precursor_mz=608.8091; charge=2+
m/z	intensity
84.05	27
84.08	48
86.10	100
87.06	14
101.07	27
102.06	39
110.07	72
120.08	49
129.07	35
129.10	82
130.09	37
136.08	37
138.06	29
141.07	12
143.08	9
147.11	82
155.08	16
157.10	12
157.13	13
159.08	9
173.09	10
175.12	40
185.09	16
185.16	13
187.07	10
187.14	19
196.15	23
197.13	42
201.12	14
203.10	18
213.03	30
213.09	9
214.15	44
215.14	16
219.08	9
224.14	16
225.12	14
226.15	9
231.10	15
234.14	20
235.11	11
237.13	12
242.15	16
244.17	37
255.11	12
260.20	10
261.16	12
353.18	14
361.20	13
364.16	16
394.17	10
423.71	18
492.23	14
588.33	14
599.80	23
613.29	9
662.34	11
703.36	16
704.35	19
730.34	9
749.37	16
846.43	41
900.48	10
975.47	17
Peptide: QIEPSGLEESK
Match probability: 99%
Modified residues: none | Elemental formula: C51H85N13O21 | Calculated monoisotopic mass: 1215.5983 Da | Explained intensity: 47% | Protein: PCI domain-containing protein (mcm-3ap, Q19643) | Organism: Caenorhabditis elegans | Neutral mass: 1215.604 Da | Order not shown by the fragments: Q1-I2, G6-L7
Explained peaks:
| m/z | ion |
|---|---|
| 147.11 | y1 |
| 234.14 | y2 |
| 492.23 | y4 |
| 662.34 | y6 |
| 749.37 | y7 |
| 846.43 | y8 |
| 423.71 | y8++ |
| 975.47 | y9 |
| 242.15 | b2 |
| 129.10 | y1-H2O |
| 130.09 | y1-NH3 |
| 224.14 | b2-H2O |
| 225.12 | b2-NH3 |
| 353.18 | b3-H2O |
| 101.07 | a1 |
| 214.15 | a2 |
| 599.80 | prec-H2O++ |
| 613.29 | int PSGLEE |
| 84.05 | Imm-E-H2O |
| 84.08 | Imm-K-NH3 |
| 86.10 | Imm-L/I |
| 102.06 | Imm-E |

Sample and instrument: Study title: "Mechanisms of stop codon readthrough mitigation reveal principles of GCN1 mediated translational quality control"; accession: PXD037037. The study covers Caenorhabditis elegans and Homo sapiens. The proteins had been digested by trypsin. Acquisition details: instrument Q Exactive HF, fragmentation HCD.